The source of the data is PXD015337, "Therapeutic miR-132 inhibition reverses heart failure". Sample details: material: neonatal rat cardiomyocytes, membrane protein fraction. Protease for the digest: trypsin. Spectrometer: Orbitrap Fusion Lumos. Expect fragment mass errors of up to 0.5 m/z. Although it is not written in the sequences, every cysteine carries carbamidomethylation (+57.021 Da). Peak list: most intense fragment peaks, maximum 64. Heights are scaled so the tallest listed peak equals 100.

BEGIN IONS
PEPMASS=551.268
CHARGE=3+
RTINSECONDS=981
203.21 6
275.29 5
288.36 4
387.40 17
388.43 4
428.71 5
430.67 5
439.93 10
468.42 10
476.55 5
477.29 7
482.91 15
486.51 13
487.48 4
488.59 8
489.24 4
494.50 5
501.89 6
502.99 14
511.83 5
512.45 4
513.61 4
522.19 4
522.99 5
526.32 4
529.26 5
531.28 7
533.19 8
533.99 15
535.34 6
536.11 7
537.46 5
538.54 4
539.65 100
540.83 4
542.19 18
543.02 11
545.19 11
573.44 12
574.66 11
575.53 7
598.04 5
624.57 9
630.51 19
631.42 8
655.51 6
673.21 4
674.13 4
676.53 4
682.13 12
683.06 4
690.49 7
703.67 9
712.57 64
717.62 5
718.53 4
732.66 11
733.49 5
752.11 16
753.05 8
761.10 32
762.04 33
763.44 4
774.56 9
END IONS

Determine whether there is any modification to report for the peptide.
None to report.

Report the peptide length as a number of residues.
Its length is 16 residues.

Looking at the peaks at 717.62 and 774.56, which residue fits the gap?
Gap: 56.94 | Match: glycine (G) | Residue mass: 57.02

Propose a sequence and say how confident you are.
MGTCNKADGSGSVVLR (very high)

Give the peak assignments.
y2 288.36, y3 387.40, y4 486.51, y5 573.44, y6 630.51, y7 717.62, y8 774.56, y11²⁺ 545.19, y13²⁺ 682.13, y14²⁺ 732.66, y15²⁺ 761.10, b7 763.44, b8²⁺ 439.93, b10²⁺ 511.83, y15-H2O²⁺ 752.11, b10-H2O²⁺ 502.99, b13-H2O²⁺ 624.57, b9²⁺ or y4-H2O 468.42, y3 13C 388.43, y4 13C 487.48, y6 13C 631.42

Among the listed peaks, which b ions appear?
b7, b8 and b10.

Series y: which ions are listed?
y2, y3, y4, y5, y6, y7, y8, y11, y13, y14 and y15.

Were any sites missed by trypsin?
1, after K6.

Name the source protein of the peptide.
Prolow-density lipoprotein receptor-related protein 1 (Lrp1, G3V928), residues 1810 to 1825.